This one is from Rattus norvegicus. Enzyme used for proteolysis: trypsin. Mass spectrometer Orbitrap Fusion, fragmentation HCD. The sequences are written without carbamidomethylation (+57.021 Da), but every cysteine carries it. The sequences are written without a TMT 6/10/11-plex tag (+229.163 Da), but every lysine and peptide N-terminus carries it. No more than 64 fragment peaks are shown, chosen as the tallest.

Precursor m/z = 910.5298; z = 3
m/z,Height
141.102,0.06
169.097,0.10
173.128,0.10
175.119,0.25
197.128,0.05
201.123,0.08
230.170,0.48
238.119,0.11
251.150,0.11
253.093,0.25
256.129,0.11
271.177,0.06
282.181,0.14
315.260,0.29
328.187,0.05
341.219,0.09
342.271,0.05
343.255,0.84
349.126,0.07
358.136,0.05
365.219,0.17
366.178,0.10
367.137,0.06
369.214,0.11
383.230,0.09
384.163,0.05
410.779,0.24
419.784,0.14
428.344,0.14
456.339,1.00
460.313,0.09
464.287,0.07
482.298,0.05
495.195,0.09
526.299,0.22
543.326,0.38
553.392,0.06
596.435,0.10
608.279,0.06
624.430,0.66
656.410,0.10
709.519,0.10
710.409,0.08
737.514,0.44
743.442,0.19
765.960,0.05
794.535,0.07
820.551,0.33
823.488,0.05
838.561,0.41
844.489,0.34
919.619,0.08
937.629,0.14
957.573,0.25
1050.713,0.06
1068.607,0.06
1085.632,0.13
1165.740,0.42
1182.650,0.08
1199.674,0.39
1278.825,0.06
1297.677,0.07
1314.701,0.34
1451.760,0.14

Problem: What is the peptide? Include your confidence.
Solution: LLPALTVLDIHDNQLTSLPSAIR
ID confidence: 99%
Other candidates: none in contention

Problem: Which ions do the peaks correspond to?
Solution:
- b2, 456.339
- b1, 343.255
- b4, 624.430
- cleaved tag, 230.170
- b5, 737.514
- b9, 1165.740
- b6, 838.561
- y11, 1199.674
- y5, 543.326
- y8, 844.489
- y12, 1314.701
- b6-H2O, 820.551
- a1, 315.260
- y1, 175.119
- internal HD, 253.093
- y9, 957.573
- y5-NH3, 526.299
- y7, 743.442
- b7, 937.629
- y13, 1451.760
- a2, 428.344
- internal LPA, 282.181
- y10, 1085.632
- internal PSA, 256.129
- internal PSA-H2O, 238.119
- internal LPSA, 369.214
- internal IH, 251.150
- internal PA, 169.097
- a5, 709.519
- internal DIH, 366.178
- y6, 656.410
- a4, 596.435
- internal TV-CO, 173.128
- internal HDNQ, 495.195
- internal PALT, 383.230
- y11-NH3, 1182.650
- b7-H2O, 919.619
- internal TV, 201.123
- y12-NH3, 1297.677
- b8, 1050.713
- b10, 1278.825
- internal HDN, 367.137
- y10-NH3, 1068.607
- internal PA-CO, 141.102
- b3, 553.392
- y2-NH3, 271.177
- internal PALTV, 482.298
- internal DNQ, 358.136
- internal VLD, 328.187
- b12++, 765.960

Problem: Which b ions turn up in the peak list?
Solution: b1, b2, b3, b4, b5, b6, b7, b8, b9, b10 and b12.

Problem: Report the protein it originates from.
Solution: Leucine rich repeat containing 40 (Lrrc40, A0A8I6GL58), residues 103 to 125; number of other genes with the same peptide: 1.

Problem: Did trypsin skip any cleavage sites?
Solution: None.